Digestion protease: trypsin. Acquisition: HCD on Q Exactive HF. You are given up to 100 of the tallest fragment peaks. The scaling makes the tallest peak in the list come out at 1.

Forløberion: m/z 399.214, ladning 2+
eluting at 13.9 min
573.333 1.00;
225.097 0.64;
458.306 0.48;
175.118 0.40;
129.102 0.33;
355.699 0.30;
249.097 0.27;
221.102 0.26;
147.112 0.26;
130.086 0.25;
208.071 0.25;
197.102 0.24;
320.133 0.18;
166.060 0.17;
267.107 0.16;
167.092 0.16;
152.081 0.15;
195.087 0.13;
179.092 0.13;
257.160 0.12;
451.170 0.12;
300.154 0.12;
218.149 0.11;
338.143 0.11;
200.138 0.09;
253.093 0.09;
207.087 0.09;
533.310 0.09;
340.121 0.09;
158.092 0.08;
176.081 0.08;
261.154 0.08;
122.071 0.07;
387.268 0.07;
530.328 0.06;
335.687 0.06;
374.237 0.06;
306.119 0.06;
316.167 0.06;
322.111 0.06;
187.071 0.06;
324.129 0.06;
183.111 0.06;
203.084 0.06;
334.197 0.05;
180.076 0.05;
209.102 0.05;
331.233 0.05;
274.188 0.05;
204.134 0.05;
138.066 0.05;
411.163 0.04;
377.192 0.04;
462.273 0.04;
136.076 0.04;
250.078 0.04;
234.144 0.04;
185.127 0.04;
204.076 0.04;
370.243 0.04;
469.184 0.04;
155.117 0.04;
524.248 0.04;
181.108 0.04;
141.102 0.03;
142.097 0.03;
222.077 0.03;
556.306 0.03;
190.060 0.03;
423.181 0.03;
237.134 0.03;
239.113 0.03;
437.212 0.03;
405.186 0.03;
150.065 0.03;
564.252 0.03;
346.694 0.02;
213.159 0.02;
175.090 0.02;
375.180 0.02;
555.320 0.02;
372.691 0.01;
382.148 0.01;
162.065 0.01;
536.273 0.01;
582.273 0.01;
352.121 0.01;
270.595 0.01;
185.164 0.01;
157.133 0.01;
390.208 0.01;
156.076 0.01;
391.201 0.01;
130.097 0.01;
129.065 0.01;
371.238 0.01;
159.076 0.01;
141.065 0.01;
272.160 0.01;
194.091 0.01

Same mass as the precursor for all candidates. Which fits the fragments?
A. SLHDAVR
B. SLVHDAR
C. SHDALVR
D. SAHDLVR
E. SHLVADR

C, SHDALVR. Ion types: b and y; matched: 4 for A, 2 for B, 10 for C, 7 for D and 4 for E.

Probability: 0.99
Peaks accounted for: 175.12: y1 | 274.19: y2 | 387.27: y3 | 458.31: y4 | 573.33: y5 | 355.70: y6++ | 225.10: b2 | 340.12: b3 | 411.16: b4 | 524.25: b5 | 158.09: y1-NH3 | 257.16: y2-NH3 | 370.24: y3-NH3 | 555.32: y5-H2O | 556.31: y5-NH3 | 346.69: y6-H2O++ | 207.09: b2-H2O | 322.11: b3-H2O | 197.10: a2 | 390.21: precursor-H2O++ | 157.13: AL-CO internal | 159.08: DA-CO internal | 185.13: AL internal | 185.16: LV-CO internal | 187.07: DA internal | 213.16: LV internal | 253.09: HD internal | 300.15: DAL internal | 324.13: HDA internal | 437.21: HDAL internal